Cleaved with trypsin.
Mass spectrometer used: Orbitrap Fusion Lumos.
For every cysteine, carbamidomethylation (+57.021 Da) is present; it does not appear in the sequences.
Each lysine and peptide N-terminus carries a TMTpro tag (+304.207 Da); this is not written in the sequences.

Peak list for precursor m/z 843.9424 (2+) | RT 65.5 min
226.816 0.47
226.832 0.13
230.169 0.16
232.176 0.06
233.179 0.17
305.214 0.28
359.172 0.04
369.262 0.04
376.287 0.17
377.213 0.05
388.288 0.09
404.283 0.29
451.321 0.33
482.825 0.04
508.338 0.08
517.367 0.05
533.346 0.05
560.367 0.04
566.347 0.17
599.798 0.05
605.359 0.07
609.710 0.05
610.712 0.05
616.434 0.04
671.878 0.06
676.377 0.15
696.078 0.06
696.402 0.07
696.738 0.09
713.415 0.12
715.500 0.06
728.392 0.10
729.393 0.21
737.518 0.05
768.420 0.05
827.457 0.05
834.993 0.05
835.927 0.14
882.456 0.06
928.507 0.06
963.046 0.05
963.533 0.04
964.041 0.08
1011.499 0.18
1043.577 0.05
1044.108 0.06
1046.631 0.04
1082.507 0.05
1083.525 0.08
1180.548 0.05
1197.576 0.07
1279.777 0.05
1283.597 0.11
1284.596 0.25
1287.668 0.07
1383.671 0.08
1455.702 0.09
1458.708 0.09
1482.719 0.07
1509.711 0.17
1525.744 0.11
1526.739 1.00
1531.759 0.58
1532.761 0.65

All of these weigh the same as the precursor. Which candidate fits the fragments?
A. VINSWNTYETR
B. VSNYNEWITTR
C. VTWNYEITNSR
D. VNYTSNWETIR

VSNYNEWITTR, choice B. Matched b and y fragment ions: 3 for A, 10 for B, 2 for C and 2 for D.

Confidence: almost certain, 99%
Fragment matches: b1 = 404.283; intact tag = 305.214; b6 = 1011.499; a1 = 376.287; y5 = 676.377; y10 = 1283.597; b3 = 605.359; b7 = 1197.576; b5 = 882.456; b7-NH3 = 1180.548; y3 = 377.213; b4 = 768.420; y8 = 1082.507